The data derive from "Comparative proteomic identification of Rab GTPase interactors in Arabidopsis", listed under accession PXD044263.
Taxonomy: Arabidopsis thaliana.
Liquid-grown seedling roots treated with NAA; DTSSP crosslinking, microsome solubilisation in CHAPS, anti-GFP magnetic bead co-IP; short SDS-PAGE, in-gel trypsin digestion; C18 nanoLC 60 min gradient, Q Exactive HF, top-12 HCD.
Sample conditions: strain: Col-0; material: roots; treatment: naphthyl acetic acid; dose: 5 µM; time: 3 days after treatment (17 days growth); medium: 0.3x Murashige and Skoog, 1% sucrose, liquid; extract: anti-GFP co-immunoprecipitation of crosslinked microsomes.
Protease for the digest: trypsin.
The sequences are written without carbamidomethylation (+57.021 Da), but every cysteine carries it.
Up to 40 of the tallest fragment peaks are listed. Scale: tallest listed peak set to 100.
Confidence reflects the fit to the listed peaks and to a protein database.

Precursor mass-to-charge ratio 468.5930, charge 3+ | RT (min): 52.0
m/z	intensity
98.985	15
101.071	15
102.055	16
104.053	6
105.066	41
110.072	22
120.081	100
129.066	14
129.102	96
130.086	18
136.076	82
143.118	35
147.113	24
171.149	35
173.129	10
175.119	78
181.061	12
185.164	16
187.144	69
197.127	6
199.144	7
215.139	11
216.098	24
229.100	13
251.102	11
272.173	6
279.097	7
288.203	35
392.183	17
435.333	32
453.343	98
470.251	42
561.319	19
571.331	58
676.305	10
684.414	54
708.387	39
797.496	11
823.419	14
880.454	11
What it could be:
  SQIDYILGKNPR (confidence 0.99)
Mods: none; Chemical formula: C62H102N18O19; Theoretical neutral mass: 1402.7569 Da; Precursor error: +0.2 ppm; Share of listed intensity explained: 28%; Bonds covered: 6 of 11; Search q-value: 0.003
Peak labels: 136.076 is immonium Y | 175.119 is y1 | 571.331 is y5 | 684.414 is y6 | 216.098 is b2 | 392.183 is IDY internal | 101.071 is immonium Q | 797.496 is y7 | 272.173 is y2